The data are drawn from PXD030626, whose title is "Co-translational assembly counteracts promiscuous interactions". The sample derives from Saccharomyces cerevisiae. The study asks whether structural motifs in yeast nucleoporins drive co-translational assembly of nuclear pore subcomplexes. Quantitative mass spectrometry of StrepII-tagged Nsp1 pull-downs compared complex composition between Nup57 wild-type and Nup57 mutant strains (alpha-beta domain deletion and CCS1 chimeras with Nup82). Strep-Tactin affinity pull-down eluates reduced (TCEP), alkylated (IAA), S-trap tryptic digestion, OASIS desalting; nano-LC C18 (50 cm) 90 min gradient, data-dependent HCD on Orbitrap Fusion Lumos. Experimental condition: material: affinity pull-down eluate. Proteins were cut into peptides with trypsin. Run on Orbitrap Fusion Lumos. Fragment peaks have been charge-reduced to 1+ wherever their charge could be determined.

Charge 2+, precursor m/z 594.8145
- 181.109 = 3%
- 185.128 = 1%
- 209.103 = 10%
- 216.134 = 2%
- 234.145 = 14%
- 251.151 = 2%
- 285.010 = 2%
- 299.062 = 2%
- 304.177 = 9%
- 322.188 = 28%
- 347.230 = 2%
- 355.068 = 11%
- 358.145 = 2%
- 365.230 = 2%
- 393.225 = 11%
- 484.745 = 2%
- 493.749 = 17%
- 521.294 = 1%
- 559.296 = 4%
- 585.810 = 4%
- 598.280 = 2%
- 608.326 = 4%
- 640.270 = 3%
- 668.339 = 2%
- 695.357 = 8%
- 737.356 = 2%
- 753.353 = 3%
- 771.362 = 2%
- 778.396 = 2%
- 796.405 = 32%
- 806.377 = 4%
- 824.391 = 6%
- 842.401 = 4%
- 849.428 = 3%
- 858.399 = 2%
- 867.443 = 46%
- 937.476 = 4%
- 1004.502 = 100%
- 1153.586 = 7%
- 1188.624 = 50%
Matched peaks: 234.145 = y2, 347.230 = y3, 521.294 = y5, 608.326 = y6, 695.357 = y7, 796.405 = y8, 867.443 = y9, 1004.502 = y10, 559.296 = y11(2+), 185.128 = b2, 322.188 = b3, 393.225 = b4, 668.339 = b7, 842.401 = b9, 216.134 = y2-H2O, 778.396 = y8-H2O, 849.428 = y9-H2O, 493.749 = y10-H2O(2+), 304.177 = b3-H2O, 737.356 = b8-H2O, 824.391 = b9-H2O, 937.476 = b10-H2O, 365.230 = a4, 585.810 = parent-H2O(2+), 1188.624 = parent, 181.109 = int. HA-CO, 209.103 = int. HA, 251.151 = int. IH
Sequence: AIHATSSSSISK
Confidence: 0.99
Alternative assignments: none
Modified residues: none
Cleavages seen: 9 of 11
From protein: Coatomer subunit beta (SEC26, P41810)
Location: 718-729
Measured neutral mass: 1187.614 Da
Order not shown by the fragments: S11-K12